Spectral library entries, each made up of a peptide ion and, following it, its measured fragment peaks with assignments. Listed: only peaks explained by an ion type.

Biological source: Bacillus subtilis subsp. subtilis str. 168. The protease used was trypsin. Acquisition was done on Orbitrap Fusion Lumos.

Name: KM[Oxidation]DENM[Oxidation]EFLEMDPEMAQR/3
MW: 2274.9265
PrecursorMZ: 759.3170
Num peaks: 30
175.119 7 y1
227.103 6 int(PE)
243.134 8 int(LE)
303.178 10 y2
366.179 27 y6(2+)
374.176 17 int(LEM)
374.215 12 y3
390.201 6 int(EFL)
423.693 5 y7(2+)
455.668 6 b7(2+)
505.256 13 y4
529.203 13 b8(2+)
585.743 8 b9(2+)
634.299 6 y5
650.265 29 b10(2+)
715.785 7 b11(2+)
716.286 10 b11(2+) 13C
731.351 100 y6
773.299 21 b12(2+)
773.801 25 b12(2+) 13C
846.377 33 y7
886.344 5 b14(2+)
910.329 11 b7
977.417 23 y8
1057.396 18 b8
1106.462 20 y9
1170.478 8 b9
1219.544 9 y10
1299.523 8 b10
1545.590 9 b12
Probability: 0.99

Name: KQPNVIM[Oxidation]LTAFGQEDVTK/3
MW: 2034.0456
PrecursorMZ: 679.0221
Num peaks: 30
120.081 21 b2-H2O(2+)
129.102 24 y1-H2O
187.144 19 int(LT-CO)
215.139 10 int(LT)
239.150 11 b2-H2O
240.134 10 b2-NH3
248.160 21 y2
261.127 9 int(IM[Oxidation])
311.172 11 int(PNV)
414.226 24 b7(2+)
462.227 34 y8(2+)
470.767 10 b8(2+)
512.287 28 b9-H2O(2+)
521.292 35 b9(2+)
547.805 51 b10-H2O(2+)
556.810 25 b10(2+)
567.323 13 b5
591.302 13 y5
630.345 21 b11(2+)
673.019 20 parent-H2O(3+)
673.354 46 parent-NH3(3+)
776.379 100 y7
827.445 25 b7
889.948 10 y16(2+)
923.447 69 y8
940.526 14 b8
994.484 43 y9
1095.532 16 y10
1112.613 19 b10
1208.616 18 y11
Probability: 0.99